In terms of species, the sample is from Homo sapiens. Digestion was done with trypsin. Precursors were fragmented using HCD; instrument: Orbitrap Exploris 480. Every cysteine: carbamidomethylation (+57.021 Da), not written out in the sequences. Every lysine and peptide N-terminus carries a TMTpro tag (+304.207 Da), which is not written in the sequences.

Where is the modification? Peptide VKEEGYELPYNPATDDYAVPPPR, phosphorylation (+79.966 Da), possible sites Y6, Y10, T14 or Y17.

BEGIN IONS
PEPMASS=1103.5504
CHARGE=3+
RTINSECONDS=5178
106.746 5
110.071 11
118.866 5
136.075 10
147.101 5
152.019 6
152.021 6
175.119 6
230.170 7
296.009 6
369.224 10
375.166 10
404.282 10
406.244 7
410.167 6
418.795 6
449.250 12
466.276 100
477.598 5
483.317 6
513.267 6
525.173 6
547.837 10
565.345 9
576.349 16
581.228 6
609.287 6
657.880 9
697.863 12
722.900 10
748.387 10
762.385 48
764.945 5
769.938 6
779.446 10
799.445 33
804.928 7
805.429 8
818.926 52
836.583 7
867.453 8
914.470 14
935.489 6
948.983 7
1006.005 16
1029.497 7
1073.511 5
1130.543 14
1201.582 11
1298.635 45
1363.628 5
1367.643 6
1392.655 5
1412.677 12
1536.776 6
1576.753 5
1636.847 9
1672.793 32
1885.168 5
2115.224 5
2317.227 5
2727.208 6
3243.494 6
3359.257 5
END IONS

The evidence from b7^2 at 762.385, b8^2 at 818.926 and y15 at 1672.793 fits Y6 and not Y10. The evidence from b7^2 at 762.385, b8^2 at 818.926 and y12 at 1298.635 fits Y6 and not T14. A fit to b7^2 at 762.385, b8^2 at 818.926 and y12 at 1298.635 is obtained with Y6 and not with Y17. VKEEGY[+79.9663]ELPYNPATDDYAVPPPR, modified at Y6.

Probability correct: 99%
Interpreted peaks:
466.276 y4
818.926 b8^2
762.385 b7^2
1298.635 y12
799.445 y7
1672.793 y15
1006.005 b11^2
576.349 b5^2
1130.543 y10
914.470 y8
1412.677 y13
449.250 y4-NH3
697.863 b6^2
1201.582 y11
369.224 y3
547.837 b4^2
404.282 b1
136.075 Imm-Y
375.166 int. PYN
1636.847 b8
565.345 y5
867.453 b9^2
948.983 b10^2
836.583 b2
1029.497 y9
418.795 b2^2
483.317 b3^2
175.119 y1